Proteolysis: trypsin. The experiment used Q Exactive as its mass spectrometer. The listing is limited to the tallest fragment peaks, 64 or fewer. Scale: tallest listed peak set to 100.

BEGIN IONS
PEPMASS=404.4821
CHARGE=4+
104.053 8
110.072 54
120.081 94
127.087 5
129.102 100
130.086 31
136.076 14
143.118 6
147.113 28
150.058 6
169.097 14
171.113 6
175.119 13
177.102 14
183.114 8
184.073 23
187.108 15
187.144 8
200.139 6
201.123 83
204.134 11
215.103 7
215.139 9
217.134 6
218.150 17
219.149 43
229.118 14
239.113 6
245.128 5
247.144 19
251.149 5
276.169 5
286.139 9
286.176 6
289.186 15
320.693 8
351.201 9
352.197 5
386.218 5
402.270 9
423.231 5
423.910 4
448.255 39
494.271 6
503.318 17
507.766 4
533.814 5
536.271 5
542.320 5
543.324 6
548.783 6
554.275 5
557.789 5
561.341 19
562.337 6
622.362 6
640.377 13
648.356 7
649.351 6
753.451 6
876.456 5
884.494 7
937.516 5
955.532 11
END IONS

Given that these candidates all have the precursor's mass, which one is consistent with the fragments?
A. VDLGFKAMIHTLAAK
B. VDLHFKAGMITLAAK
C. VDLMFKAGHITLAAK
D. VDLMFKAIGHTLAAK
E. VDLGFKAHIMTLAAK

A, sequence VDLGFKAMIHTLAAK. Count of matched b and y ions: 12 for A, 6 for B, 7 for C, 8 for D and 9 for E.

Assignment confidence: confident, 99%
What each peak is: 129.10 is y1-H2O | 120.08 is immonium F | 201.12 is y2-NH3 | 110.07 is immonium H | 130.09 is y1-NH3 | 147.11 is y1 | 503.32 is y5 | 218.15 is y2 | 187.11 is a2 | 289.19 is y3 | 229.12 is int(DL) | 640.38 is y6 | 955.53 is y9 | 215.14 is int(TL) | 286.14 is int(DLG) | 402.27 is y4 | 187.14 is int(TL-CO) | 320.69 is y6 2+ | 104.05 is immonium M | 215.10 is b2 | 884.49 is y8 | 753.45 is y7 | 622.36 is y6-H2O | 200.14 is y2-H2O | 143.12 is int(LG-CO) | 286.18 is int(TLA) | 171.11 is int(LG) | 239.11 is int(HT) | 276.17 is int(FK) | 533.81 is y10-NH3 2+ | 542.32 is y10 2+ | 352.20 is int(IHT) | 937.52 is y9-H2O | 251.15 is int(IH) | 423.23 is int(HTLA)